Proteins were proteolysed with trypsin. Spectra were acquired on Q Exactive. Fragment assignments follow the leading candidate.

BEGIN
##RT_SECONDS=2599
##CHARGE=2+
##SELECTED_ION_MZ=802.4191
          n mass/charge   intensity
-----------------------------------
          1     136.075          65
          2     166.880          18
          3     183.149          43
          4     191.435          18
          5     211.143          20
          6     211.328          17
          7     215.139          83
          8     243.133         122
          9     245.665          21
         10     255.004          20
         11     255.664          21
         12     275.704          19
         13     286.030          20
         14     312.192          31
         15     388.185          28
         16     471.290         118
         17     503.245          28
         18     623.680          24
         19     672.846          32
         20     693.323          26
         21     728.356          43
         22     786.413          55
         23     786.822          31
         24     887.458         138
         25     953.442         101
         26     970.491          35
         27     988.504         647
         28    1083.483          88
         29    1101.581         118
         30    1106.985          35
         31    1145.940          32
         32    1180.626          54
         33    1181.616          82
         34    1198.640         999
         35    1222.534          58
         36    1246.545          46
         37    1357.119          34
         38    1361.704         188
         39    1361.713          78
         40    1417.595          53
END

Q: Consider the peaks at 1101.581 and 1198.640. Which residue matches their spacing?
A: The residue matching the gap of 97.059 is proline (P), residue mass 97.053.

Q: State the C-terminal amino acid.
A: Lysine (K).

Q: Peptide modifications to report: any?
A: No modification to report.

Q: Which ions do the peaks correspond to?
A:
  471.290 y(4)
  786.413 y(7) +NNS
  887.458 y(8) +T
  988.504 y(9) +T
  1101.581 y(10) +I
  1198.640 y(11) +P
  1361.704 y(12) +Y
  243.133 b(2) +EI
  503.245 b(4) +YP
  970.491 y(9)-H2O
  1180.626 y(11)-H2O
  1181.616 y(11)-NH3
  672.846 y(12)-NH3^2
  388.185 b(3)-H2O
  215.139 a(2)
  183.149 int. PI-CO
  211.143 int. PI
  312.192 int. PIT
  136.075 Y immonium

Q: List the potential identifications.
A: {"EIYPITTNNSPNLK": 0.99}

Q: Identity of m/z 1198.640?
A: You are looking at y(11) at m/z 1198.640, which corresponds to the last 11 residues (PITTNNSPNLK), charge 1+.

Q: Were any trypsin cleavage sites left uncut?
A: No.

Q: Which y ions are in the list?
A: y4, y7, y8, y9, y10, y11 and y12.